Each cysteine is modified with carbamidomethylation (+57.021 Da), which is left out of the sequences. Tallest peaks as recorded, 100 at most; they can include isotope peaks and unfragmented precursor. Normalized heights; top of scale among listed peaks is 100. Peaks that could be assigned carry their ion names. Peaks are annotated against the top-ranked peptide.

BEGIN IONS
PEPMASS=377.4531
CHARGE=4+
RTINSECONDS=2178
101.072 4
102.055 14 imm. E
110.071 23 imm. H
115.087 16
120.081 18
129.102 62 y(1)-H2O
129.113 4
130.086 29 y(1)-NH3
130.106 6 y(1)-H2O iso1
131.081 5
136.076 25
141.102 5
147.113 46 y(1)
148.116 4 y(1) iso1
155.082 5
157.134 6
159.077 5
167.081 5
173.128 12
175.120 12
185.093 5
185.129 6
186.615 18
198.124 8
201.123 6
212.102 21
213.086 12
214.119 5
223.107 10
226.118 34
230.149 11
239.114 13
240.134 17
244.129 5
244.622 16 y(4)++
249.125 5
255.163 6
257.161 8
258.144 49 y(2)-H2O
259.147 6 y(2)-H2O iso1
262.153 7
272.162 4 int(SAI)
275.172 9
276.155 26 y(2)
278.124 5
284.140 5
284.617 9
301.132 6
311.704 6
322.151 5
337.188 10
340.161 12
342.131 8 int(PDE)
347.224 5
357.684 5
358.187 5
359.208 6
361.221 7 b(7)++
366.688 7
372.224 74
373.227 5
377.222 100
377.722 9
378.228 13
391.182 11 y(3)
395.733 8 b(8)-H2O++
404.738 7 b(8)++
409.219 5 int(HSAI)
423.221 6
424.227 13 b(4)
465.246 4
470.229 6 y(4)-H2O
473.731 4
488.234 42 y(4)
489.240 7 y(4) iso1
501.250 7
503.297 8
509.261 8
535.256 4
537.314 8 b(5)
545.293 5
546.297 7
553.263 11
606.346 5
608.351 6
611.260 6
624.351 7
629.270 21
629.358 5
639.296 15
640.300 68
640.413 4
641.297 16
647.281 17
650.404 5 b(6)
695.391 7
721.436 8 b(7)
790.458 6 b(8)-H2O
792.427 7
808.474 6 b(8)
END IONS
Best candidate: KHSAILASPNPDEK
Posterior probability: 99%
Alternatives: none
Mods: none
Precursor mass error: -0.3 ppm
Share of listed intensity explained: 33%
Backbone bonds with an ion: 9 of 13
Source protein: Syntaxin-1A (Stx1a, O35526)
Apparently also in the isolation window: TTHYGSLPQK/3 at m/z 377.86, with 275.172 [y(2)]; 340.161 [b(3)]; 372.224 [y(3)]; 629.358 [y(6)]; 647.281 [b(6)]; 792.427 [y(7)]

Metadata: The biological source of the sample is Mus musculus. Sample details: genotype: wild type; material: forebrain; extract: integral membrane fraction (carbonate-extracted); time: adult. Proteolysis: trypsin.